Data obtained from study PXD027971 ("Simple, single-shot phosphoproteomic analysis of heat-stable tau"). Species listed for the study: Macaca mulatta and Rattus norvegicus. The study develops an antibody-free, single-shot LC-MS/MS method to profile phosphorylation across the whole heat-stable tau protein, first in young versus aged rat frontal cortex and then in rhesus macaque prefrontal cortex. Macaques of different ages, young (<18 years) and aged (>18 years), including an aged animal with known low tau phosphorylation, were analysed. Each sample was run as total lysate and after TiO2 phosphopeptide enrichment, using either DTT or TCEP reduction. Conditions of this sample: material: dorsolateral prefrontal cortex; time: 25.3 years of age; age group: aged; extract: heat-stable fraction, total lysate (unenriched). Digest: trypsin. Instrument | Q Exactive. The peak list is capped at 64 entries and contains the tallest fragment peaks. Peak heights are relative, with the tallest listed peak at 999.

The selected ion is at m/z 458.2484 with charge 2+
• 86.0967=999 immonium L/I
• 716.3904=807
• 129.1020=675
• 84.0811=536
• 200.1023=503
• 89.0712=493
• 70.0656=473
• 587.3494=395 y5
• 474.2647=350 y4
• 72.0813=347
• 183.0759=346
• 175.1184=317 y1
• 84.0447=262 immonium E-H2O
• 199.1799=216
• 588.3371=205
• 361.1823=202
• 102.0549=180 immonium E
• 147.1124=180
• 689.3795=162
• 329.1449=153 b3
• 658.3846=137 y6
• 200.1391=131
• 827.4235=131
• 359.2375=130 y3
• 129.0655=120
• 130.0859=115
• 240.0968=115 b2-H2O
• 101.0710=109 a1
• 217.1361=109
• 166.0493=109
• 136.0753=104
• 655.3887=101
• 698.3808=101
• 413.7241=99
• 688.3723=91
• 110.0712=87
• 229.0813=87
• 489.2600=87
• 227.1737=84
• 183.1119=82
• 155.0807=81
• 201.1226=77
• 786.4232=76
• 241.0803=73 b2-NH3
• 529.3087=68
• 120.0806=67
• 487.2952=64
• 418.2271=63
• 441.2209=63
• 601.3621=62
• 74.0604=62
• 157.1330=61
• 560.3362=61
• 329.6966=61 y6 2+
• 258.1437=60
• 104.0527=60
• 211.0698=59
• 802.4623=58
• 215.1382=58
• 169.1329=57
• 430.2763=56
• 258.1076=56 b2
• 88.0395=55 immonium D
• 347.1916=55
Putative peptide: QEALDALR (good)
Modifications: none
Molecular formula: C38H66N12O14
Precursor error: +0.1 ppm
Intensity explained: 30%
Bonds covered: 5 of 7
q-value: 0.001
Protein's organism: Rattus norvegicus